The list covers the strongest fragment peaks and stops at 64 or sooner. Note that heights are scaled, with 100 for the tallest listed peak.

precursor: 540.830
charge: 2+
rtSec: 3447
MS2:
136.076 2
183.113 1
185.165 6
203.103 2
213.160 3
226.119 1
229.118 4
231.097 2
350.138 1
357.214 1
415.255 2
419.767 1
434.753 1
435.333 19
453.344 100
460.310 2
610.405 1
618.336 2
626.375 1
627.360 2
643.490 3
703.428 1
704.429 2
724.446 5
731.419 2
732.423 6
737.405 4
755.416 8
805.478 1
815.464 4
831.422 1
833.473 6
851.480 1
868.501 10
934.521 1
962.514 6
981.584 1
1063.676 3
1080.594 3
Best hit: VLIQRNPQL
Match probability: 0.99
Other candidates: none
Elemental formula: C48H85N15O13 | Monoisotopic mass: 1079.6451 Da | Taxon: Homo sapiens | Observed mass: 1079.645 Da
Peaks accounted for: 357.214 -> y3, 627.360 -> y5, 755.416 -> y6, 868.501 -> y7, 434.753 -> y7^2, 981.584 -> y8, 213.160 -> b2, 610.405 -> b5, 724.446 -> b6, 851.480 -> y7-NH3, 185.165 -> a2

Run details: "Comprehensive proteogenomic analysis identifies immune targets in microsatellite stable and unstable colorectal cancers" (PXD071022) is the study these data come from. Material from Homo sapiens was analysed. Sample conditions: material: primary tumor tissue (rectum); clinical group: rectum adenocarcinoma; extract: HLA class I peptides (W6/32 immunoprecipitation). Protease: none. Which instrument? Orbitrap Ascend.